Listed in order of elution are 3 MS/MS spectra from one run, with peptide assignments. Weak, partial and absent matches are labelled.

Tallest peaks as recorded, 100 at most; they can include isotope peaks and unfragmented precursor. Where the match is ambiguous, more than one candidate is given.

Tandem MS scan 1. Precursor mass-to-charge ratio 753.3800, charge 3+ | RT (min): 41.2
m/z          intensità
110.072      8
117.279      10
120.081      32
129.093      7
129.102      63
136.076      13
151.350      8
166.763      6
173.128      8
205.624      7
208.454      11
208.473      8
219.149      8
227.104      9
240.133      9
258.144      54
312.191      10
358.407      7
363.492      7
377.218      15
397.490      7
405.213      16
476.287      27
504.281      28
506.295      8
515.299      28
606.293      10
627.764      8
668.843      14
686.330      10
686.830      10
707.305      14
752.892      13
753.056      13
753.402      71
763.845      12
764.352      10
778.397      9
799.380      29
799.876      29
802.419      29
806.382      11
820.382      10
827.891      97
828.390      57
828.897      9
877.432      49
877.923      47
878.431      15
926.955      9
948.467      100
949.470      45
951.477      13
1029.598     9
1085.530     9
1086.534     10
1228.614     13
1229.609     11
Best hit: SGLFVVGPESAGAHPGPAC(+57.02)YRK as its M+1 isotope (good)
Order not fixed by the main ion series: S1-L3, P8-E9, S10-A13, P15-K22
Fragment ions:
m/z 110.072: imm H
m/z 120.081: imm F
m/z 129.102: y1-H2O
m/z 136.076: imm Y
m/z 227.104: int. PE
m/z 240.133: b3-H2O
m/z 258.144: b3
m/z 377.218: a4
m/z 405.213: b4
m/z 476.287: a5
m/z 504.281: b5
m/z 686.330: y13²⁺
m/z 686.830: y13²⁺ M+1
m/z 799.380: y15²⁺
m/z 799.876: y15²⁺ M+1
m/z 827.891: y16²⁺
m/z 828.390: y16²⁺ M+1
m/z 828.897: y16²⁺ M+2
m/z 877.432: y17²⁺
m/z 926.955: y18²⁺
m/z 948.467: y8
m/z 949.470: y8 M+1
m/z 1085.530: y9
m/z 1086.534: y9 M+1

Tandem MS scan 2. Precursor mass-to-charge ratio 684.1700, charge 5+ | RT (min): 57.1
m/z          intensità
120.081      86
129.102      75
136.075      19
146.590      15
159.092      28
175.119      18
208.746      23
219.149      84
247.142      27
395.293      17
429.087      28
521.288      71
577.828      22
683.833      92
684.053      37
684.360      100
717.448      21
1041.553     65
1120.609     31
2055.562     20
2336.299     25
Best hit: AFKEVFGDLLLTKPTEASADQLPSPSQLREK as its M+1 isotope (tentative)
Fragment ions:
m/z 120.081: imm F
m/z 129.102: y1-H2O
m/z 219.149: int. VF-CO
m/z 247.142: int. VF
m/z 521.288: y9²⁺
m/z 577.828: y10²⁺
m/z 1041.553: y9
m/z 1120.609: b10

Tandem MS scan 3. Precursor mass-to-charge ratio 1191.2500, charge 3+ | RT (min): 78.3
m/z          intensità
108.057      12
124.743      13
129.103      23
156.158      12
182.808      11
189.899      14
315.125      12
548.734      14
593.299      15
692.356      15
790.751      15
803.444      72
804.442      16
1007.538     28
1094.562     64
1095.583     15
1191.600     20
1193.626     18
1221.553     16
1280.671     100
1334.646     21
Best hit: VKLDFSC(+57.02)QENLLQDLSDDGISVSGFPLSSPFR as its M+1 isotope (fair); VKLDFSC(+57.02)QENLLQ(+0.98)DLSDDGISVSGFPLSSPFR (speculative)
Fragment ions for the leading candidate:
m/z 593.299: y5
m/z 803.444: y7
m/z 804.442: y7 M+1
m/z 1007.538: y9
m/z 1094.562: y10
m/z 1193.626: y11
m/z 1221.553: b10
m/z 1280.671: y12
m/z 1334.646: b11

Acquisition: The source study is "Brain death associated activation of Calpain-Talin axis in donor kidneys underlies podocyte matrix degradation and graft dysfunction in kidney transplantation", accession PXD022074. organism=Homo sapiens. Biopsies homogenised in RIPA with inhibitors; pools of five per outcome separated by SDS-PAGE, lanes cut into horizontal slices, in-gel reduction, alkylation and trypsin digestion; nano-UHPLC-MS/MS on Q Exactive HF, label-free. The sample: run type: fraction series; material: kidney cortex biopsy, pooled; fraction: gel slice 06. Digested with trypsin. MS/MS acquired on Q Exactive HF.